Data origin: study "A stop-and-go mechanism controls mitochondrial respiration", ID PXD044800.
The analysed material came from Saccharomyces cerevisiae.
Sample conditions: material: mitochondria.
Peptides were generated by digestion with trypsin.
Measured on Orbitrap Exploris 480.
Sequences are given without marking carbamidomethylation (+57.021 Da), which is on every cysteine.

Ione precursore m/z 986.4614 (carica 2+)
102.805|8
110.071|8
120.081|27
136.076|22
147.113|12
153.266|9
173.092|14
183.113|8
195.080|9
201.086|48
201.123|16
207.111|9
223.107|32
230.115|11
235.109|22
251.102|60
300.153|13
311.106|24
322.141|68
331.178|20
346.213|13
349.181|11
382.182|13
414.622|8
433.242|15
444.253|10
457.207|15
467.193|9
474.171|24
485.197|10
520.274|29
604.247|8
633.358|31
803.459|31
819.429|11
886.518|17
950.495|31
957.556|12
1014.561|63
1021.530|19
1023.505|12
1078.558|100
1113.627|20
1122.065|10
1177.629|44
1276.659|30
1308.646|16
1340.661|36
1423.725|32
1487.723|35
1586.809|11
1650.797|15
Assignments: y1 +K (147.113), y4 +AGA (346.213), y5 +S (433.242), y6 +S (520.274), y7 +L (633.358), y9 +GL (803.459), y10 +M(ox) (950.495), y11 +A (1021.530), y12 +G (1078.558), y13 +V (1177.629), y14 +M(diox) (1340.661), y15 +F (1487.723), y16 +Y (1650.797), b2 +SY (251.102), b3 +A (322.141), b4 +Y (485.197), y2-NH3 (201.123), y12-CH4SO (1014.561), y13-CH4SO (1113.627), y14-CH4SO (1276.659), y15-CH4SO (1423.725), b4-H2O (467.193), a2 (223.107), a4 (457.207), int. YA-CO (207.111), int. YA (235.109), int. FM(diox) (311.106), int. YFM(diox) (474.171), immonium F (120.081), immonium Y (136.076)
Proposed peptide: SYAYFM(diox)VGAM(ox)GLLSSAGAK, strong
Modifications: dioxidation on M6 and oxidation on M10 | Chemical formula: C87H134N20O28S2 | Calculated mass: 1970.9118 Da | Mass error: -1.8 ppm | Explained intensity: 76% | Bond coverage: 14 of 18 | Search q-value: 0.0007 | Source protein: Cytochrome b-c1 complex subunit Rieske, mitochondrial (RIP1, P08067) | Location: 54-72 | Measured neutral mass: 1970.908 Da